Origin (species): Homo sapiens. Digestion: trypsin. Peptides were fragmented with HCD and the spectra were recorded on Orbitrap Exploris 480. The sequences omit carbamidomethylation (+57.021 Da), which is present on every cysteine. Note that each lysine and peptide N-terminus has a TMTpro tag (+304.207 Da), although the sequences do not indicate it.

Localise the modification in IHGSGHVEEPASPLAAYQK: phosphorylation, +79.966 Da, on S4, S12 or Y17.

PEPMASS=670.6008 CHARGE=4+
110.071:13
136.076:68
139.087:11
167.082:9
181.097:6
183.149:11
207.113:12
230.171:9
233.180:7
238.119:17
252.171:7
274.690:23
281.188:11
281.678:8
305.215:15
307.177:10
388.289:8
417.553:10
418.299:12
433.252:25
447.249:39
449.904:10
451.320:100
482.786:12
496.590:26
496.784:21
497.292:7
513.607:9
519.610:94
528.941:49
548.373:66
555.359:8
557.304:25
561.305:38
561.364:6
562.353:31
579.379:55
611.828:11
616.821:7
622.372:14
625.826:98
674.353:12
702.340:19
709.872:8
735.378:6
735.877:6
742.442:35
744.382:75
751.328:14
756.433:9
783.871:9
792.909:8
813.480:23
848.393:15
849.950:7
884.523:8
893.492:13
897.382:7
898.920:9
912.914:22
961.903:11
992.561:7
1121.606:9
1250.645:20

The site turns out to be S12: IHGSGHVEEPAS(ph)PLAAYQK. For y(3) at 742.442, y(4) at 813.480 and y(5) at 884.523, S12 gives a match and placement on Y17 gives none. Putting the modification on S12 matches b(6) 2+ at 447.249, b(8) 2+ at 561.305 and b(9) 2+ at 625.826; putting it on S4 does not.

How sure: confident, 99%
Annotation: 451.32 (y(1)) | 579.38 (y(2)) | 742.44 (y(3)) | 813.48 (y(4)) | 884.52 (y(5)) | 418.30 (b(1)) | 555.36 (b(2)) | 756.43 (b(5)) | 893.49 (b(6)) | 447.25 (b(6) 2+) | 992.56 (b(7)) | 496.78 (b(7) 2+) | 1121.61 (b(8)) | 561.31 (b(8) 2+) | 1250.65 (b(9)) | 625.83 (b(9) 2+) | 417.55 (b(9) 3+) | 674.35 (b(10) 2+) | 449.90 (b(10) 3+) | 709.87 (b(11) 2+) | 561.36 (y(2)-H2O) | 562.35 (y(2)-NH3) | 281.68 (y(2)-NH3 2+) | 616.82 (b(9)-H2O 2+) | 744.38 (b(12)-H3PO4 2+) | 792.91 (b(13)-H3PO4 2+) | 110.07 (immonium H) | 136.08 (immonium Y) | 305.22 (intact tag)